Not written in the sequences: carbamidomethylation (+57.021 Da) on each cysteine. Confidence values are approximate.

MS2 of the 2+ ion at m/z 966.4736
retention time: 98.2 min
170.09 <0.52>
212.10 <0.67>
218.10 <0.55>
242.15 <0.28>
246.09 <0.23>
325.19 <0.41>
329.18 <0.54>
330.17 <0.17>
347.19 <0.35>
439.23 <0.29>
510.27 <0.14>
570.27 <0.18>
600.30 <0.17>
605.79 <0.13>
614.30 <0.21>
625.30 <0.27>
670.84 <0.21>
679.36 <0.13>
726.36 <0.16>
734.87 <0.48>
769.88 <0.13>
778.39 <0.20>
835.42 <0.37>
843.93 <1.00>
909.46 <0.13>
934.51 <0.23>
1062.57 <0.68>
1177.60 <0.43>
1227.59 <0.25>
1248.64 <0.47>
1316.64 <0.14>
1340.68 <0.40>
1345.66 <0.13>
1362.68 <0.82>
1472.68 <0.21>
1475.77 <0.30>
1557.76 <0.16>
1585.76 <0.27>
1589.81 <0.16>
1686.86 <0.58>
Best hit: NMPNLNADQRNGFIQSL
How sure: almost certain, 99%
Modified residues: none; Formula: C81H130N26O27S; Calculated monoisotopic mass: 1930.9319 Da; Error: +0.4 ppm; Intensity explained: 76%; Backbone bonds with an ion: 11 of 16; Residues whose order the peaks leave open: R10-F13, Q15-L17
Ion assignments:
170.09 <0.52> none
212.10 <0.67> internal-PN
218.10 <0.55> a2
242.15 <0.28> internal-IQ
246.09 <0.23> b2
325.19 <0.41> internal-PNL
329.18 <0.54> y3-H2O
330.17 <0.17> y3-NH3
347.19 <0.35> y3
439.23 <0.29> internal-PNLN
510.27 <0.14> internal-PNLNA
570.27 <0.18> b5
600.30 <0.17> none
605.79 <0.13> none
614.30 <0.21> none
625.30 <0.27> internal-PNLNAD
670.84 <0.21> none
679.36 <0.13> none
726.36 <0.16> none
734.87 <0.48> none
769.88 <0.13> none
778.39 <0.20> none
835.42 <0.37> y15-NH3^2+
843.93 <1.00> y15^2+
909.46 <0.13> y16^2+
934.51 <0.23> y8
1062.57 <0.68> y9
1177.60 <0.43> y10
1227.59 <0.25> none
1248.64 <0.47> y11
1316.64 <0.14> none
1340.68 <0.40> none
1345.66 <0.13> y12-NH3
1362.68 <0.82> y12
1472.68 <0.21> b13
1475.77 <0.30> y13
1557.76 <0.16> a14
1585.76 <0.27> b14
1589.81 <0.16> y14
1686.86 <0.58> y15

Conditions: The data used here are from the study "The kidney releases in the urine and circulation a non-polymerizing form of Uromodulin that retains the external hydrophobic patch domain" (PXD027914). Material from Homo sapiens was analysed. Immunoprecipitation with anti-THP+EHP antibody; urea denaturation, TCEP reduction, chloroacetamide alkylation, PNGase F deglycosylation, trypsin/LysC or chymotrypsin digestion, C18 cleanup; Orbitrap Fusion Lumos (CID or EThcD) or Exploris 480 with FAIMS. The sample: method: Orbitrap Fusion Lumos, chymotrypsin digest, EThcD. Proteins were cut into peptides with chymotrypsin. For these spectra the fragmentation method was HCD.